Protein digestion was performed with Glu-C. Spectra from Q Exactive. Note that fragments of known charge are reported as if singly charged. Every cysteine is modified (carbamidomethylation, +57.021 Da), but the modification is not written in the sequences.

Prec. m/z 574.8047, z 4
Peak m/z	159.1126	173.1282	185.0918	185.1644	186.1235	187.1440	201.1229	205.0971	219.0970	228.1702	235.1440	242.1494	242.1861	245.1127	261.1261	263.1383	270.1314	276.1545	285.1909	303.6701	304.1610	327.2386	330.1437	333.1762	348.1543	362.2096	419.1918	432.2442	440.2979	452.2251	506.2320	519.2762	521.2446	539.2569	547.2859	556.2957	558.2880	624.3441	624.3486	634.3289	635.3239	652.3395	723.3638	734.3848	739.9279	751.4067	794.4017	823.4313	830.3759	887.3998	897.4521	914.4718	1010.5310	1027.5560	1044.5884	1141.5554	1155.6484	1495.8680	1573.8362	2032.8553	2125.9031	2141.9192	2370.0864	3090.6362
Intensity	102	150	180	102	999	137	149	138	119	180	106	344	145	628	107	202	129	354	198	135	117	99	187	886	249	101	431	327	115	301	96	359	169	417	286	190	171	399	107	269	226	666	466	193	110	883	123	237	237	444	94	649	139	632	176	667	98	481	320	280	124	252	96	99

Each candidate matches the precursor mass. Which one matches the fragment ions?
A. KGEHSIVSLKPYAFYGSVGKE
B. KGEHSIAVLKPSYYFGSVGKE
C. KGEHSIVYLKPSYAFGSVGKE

C, that is, KGEHSIVYLKPSYAFGSVGKE. Number of matched b and y ions: 11 for A, 12 for B and 18 for C.

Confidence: 0.99
Interpreted peaks:
186.1235 b2+
333.1762 y3+
751.4067 b7+
1141.5554 y11+
652.3395 b6+
914.4718 b8+
1027.5560 b9+
723.3638 y7+
419.1918 internal PSYA
539.2569 b5+
624.3441 a6+
519.2762 y5+
276.1545 y2+
432.2442 y4+
1573.8362 b14+
452.2251 b4+
634.3289 b6-H2O+
348.1543 internal PSY
635.3239 y12++
263.1383 internal VY
285.1909 internal VGK
734.3848 b7-NH3+
330.1437 internal PSY-H2O
185.0918 internal PS
558.2880 y6-H2O+
521.2446 b5-H2O+
173.1282 internal SI-CO
201.1229 internal SI
242.1861 internal LK
1010.5310 b9-NH3+
205.0971 internal FG
270.1314 b5++
794.4017 y8+
261.1261 b5-H2O++
235.1440 internal VY-CO
1155.6484 b10+
897.4521 b8-NH3+